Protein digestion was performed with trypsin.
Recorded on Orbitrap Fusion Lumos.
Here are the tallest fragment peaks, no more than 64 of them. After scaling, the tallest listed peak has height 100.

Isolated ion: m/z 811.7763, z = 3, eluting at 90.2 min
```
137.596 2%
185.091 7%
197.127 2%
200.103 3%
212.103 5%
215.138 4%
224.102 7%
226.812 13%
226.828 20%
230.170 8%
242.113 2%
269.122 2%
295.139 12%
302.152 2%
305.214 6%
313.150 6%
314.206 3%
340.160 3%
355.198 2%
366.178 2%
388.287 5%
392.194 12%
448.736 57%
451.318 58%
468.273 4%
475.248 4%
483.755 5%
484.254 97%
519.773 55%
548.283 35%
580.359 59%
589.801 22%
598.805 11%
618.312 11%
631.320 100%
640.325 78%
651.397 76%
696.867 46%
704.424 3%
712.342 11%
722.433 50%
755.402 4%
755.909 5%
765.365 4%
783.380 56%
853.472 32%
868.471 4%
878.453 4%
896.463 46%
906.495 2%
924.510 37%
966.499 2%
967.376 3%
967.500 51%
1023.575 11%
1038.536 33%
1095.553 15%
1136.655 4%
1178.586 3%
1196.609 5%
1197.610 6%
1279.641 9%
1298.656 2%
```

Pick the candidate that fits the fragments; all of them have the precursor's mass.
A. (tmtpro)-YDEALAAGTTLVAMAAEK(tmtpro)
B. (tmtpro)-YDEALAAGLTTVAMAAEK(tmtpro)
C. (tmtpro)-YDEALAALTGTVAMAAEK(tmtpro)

Final answer: A, (tmtpro)-YDEALAAGTTLVAMAAEK(tmtpro). Matched ions (b and y): 16 for A, 14 for B and 13 for C.

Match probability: 99%
Assigned peaks:
* 197.127 = internal TL-18
* 200.103 = internal AAG
* 215.138 = internal TL
* 302.152 = internal VAM
* 305.214 = whole tag
* 314.206 = internal TLV
* 451.318 = y1
* 468.273 = b1
* 580.359 = y2
* 651.397 = y3
* 704.424 = y4-18
* 712.342 = b3
* 722.433 = y4
* 765.365 = b4-18
* 783.380 = b4
* 853.472 = y5
* 868.471 = a5
* 878.453 = b5-18
* 896.463 = b5
* 906.495 = y6-18
* 924.510 = y6
* 967.500 = b6
* 1023.575 = y7
* 1038.536 = b7
* 1095.553 = b8
* 1136.655 = y8
* 1178.586 = b9-18
* 1196.609 = b9
* 1197.610 = b9+i
* 1279.641 = b10-18